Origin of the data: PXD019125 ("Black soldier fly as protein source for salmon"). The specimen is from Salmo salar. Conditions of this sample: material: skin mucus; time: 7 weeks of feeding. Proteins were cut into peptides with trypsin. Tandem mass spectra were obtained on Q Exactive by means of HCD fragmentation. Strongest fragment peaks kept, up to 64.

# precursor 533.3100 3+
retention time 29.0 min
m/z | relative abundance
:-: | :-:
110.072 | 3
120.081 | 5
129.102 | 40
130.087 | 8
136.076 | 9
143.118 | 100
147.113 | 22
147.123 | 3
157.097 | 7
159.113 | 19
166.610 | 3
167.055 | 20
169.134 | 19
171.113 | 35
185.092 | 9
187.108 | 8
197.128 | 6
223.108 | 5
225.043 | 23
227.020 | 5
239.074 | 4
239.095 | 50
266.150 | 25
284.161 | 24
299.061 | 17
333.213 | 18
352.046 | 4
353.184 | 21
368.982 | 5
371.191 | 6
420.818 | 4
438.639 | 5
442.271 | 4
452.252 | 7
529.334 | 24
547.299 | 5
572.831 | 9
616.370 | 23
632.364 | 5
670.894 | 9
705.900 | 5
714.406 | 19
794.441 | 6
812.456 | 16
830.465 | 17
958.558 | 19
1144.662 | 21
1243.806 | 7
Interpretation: AVSPVSVKDVSPVSVK
Estimated confidence: secure
Formula: C71H124N18O23
Theoretical neutral mass: 1596.9087 Da
Mass error: -0.3 ppm
Explained intensity: 69%
Bonds covered: 9 of 15
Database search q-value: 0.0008
Species: Salmo salar
Annotation: 147.113 [y1], 333.213 [y3], 529.334 [y5], 616.370 [y6], 830.465 [y8], 958.558 [y9], 1144.662 [y11], 572.831 [y11^2], 670.894 [y13^2], 714.406 [y14^2], 171.113 [b2], 129.102 [y1-H2O], 130.087 [y1-NH3], 812.456 [y8-H2O], 705.900 [y14-NH3^2], 143.118 [a2], 157.097 [int SP-CO], 159.113 [int VS-CO], 169.134 [int PV-CO], 185.092 [int SP], 187.108 [int VS], 197.128 [int PV], 266.150 [int VSP-H2O], 284.161 [int VSP], 371.191 [int SPVS]